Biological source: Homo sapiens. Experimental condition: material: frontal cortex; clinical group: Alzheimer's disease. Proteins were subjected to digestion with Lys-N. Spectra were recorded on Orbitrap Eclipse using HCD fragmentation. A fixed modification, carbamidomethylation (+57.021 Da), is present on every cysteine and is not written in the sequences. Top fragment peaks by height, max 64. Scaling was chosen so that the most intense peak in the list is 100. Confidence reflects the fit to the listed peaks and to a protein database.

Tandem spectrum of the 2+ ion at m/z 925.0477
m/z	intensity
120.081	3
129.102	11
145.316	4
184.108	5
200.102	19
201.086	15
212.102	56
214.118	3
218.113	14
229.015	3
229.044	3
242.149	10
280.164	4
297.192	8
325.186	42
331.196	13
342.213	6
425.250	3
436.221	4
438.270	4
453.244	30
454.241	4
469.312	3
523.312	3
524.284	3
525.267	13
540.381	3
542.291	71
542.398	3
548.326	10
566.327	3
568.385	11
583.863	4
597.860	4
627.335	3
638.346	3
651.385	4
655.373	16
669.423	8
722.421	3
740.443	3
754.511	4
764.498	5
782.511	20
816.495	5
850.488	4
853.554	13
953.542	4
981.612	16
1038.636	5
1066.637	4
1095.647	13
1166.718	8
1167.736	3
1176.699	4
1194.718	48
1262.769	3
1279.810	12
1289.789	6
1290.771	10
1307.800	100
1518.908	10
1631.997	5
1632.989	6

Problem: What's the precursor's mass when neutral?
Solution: The expression (m/z − 1.00728) × 2 evaluates to 1848.081 Da.

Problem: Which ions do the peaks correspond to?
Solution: 184.108: internal PN-CO | 200.102: y2-H2O | 201.086: y2-NH3 | 212.102: internal PN | 214.118: internal GGV | 218.113: y2 | 242.149: internal IQ | 325.186: internal LPN | 331.196: y3 | 438.270: internal LPNI | 453.244: internal PNIQ | 469.312: b5 | 525.267: y5-NH3 | 542.291: y5 | 548.326: b12^2+ | 568.385: b6 | 597.860: b13^2+ | 638.346: y6-NH3 | 655.373: y6 | 669.423: b7 | 754.511: a8 | 764.498: b8-H2O | 782.511: b8 | 816.495: b17^2+ | 853.554: b9 | 981.612: b10 | 1038.636: b11 | 1095.647: b12 | 1166.718: a13 | 1176.699: b13-H2O | 1194.718: b13 | 1279.810: a14 | 1289.789: b14-H2O | 1290.771: b14-NH3 | 1307.800: b14 | 1518.908: b16 | 1631.997: b17 | 1632.989: b17 iso1

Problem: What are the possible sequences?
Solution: KLLGGVTIAQGGVLPNIQA - 0.99

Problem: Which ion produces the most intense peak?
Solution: m/z 1307.800 is assigned as b14, that is, the first 14 residues (KLLGGVTIAQGGVL), charge 1+.

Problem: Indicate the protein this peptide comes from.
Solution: Histone H2A type 1-A (H2AC1, Q96QV6), residues 96 to 114; the same sequence is also encoded elsewhere (other genes: 2).

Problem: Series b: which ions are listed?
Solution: b5, b6, b7, b8, b9, b10, b11, b12, b13, b14, b16 and b17.

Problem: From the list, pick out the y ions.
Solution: y2, y3, y5 and y6.